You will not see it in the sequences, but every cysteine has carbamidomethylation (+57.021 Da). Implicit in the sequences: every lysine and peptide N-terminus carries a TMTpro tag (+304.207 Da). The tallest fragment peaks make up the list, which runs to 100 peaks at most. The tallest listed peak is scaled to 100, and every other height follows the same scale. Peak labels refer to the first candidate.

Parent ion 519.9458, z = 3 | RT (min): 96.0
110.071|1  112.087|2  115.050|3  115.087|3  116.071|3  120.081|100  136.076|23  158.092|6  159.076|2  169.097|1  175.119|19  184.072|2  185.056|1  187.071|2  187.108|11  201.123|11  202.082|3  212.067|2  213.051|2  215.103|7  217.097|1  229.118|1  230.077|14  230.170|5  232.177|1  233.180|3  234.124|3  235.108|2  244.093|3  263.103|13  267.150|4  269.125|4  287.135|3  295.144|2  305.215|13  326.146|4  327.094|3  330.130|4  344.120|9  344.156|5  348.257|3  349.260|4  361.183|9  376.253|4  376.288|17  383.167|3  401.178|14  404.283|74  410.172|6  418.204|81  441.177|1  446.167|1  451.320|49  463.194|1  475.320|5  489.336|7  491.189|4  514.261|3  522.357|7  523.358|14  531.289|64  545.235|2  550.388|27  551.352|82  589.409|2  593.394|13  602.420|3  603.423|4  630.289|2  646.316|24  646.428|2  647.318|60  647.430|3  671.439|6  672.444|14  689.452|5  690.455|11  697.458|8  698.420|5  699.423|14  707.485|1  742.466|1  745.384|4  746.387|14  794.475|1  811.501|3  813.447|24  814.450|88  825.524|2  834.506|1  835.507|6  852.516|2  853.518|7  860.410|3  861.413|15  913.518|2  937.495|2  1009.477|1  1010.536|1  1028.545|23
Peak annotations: 112.087 -> imm(R-NH3), 115.050 -> internal GG, 120.081 -> imm(F), 158.092 -> y1-NH3, 159.076 -> internal GE-CO, 175.119 -> y1, 187.071 -> internal GE, 187.108 -> internal DV-CO, 201.123 -> internal DI-CO, 215.103 -> internal DV, 229.118 -> internal DI, 235.108 -> internal FD-CO, 244.093 -> internal GGE, 263.103 -> internal FD, 267.150 -> internal FF-CO, 287.135 -> y2-NH3, 295.144 -> internal FF, 305.215 -> cleaved tag, 330.130 -> internal DVD, 344.156 -> y3-NH3, 361.183 -> y3, 376.288 -> a1, 401.178 -> y4-NH3, 404.283 -> b1, 410.172 -> internal FFD, 418.204 -> y4, 523.358 -> a2, 531.289 -> y5, 551.352 -> b2, 646.316 -> y6, 698.420 -> b3, 745.384 -> y7, 813.447 -> b4, 860.410 -> y8
Sequence: VFFDVDIGGER (99%)
Mass error: -0.2 ppm | Order not fixed by the main ion series: G9-E10
Another precursor seems to contribute: AILSYLAAK, 3+, precursor 520.00. Ions: 451.320 -> y1, 489.336 -> b2, 522.357 -> y2, 593.394 -> y3, 602.420 -> b3, 689.452 -> b4, 852.516 -> b5

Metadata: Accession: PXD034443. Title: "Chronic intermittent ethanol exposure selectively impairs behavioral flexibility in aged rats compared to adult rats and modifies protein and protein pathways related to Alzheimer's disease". Taxonomy: Rattus norvegicus. Sample conditions: material: hippocampus; time: young adult (8 weeks old at start); tmt mix: ethanol gavage and water gavage rats; fraction: 4. The proteins underwent trypsin digestion. The experiment used Q Exactive HF as its mass spectrometer.